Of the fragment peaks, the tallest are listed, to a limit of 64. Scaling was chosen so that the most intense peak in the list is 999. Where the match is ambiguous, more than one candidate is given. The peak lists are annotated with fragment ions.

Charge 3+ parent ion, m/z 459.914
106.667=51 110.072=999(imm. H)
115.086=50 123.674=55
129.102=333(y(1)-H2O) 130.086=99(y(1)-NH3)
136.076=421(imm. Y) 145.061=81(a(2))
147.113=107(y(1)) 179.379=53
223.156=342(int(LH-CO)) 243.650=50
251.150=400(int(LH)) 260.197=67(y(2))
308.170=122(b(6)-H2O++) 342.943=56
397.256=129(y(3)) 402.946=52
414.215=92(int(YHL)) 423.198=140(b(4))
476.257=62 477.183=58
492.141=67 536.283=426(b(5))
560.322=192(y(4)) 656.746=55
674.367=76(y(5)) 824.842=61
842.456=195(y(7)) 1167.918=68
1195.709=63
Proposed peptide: DGLHLPANYHLK [0.99]
Modifications: none
Molecular formula: C63H96N18O17
Share of listed intensity explained: 84%
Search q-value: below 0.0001
Protein's organism: Nitrososphaera viennensis
Stretches of unproven order: D1-H4, P6-A7

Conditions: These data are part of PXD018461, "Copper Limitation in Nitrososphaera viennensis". The sample was taken from Nitrososphaera viennensis EN76. Digestion: trypsin. The instrument in this experiment was Q Exactive Plus. These are deconvoluted peaks, so an ion of higher charge, the precursor included, can appear at its 1+ m/z.